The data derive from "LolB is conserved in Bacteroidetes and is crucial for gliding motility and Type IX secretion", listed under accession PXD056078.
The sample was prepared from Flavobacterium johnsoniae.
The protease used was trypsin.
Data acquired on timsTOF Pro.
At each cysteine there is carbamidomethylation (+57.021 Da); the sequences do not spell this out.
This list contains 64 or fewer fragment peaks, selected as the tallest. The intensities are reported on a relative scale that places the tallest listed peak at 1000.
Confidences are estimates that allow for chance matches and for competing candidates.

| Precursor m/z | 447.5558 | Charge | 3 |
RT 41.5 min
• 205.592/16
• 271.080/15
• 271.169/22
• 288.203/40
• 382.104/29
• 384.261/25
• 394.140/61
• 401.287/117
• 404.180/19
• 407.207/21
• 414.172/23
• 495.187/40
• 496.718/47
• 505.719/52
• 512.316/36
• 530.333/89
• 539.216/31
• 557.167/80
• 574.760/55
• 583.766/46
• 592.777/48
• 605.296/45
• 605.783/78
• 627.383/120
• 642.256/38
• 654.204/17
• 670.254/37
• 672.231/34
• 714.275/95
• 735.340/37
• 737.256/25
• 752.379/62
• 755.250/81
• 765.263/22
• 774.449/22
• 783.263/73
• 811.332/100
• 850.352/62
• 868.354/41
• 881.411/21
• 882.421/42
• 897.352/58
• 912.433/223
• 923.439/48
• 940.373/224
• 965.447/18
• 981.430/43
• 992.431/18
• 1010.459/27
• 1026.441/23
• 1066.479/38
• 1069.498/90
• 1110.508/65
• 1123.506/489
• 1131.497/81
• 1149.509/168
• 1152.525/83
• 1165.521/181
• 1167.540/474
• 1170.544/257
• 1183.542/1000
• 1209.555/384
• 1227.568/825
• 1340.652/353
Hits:
  LGTQEFPEILR plus a calcium ion in place of two protons (+37.947 Da), site not determined 0.90
Precursor neutral mass: 1339.646 Da
Marked peaks: 288.203 (y2), 384.261 (y3-NH3), 401.287 (y3), 512.316 (y4-H2O), 530.333 (y4), 627.383 (y5), 714.275 (b6), 774.449 (y6), 811.332 (b7), 940.373 (b8), 1069.498 (y8), 1149.509 (b10-NH3), 1170.544 (y9), 1209.555 (y10-H2O), 1227.568 (y10), 1340.652 (parent)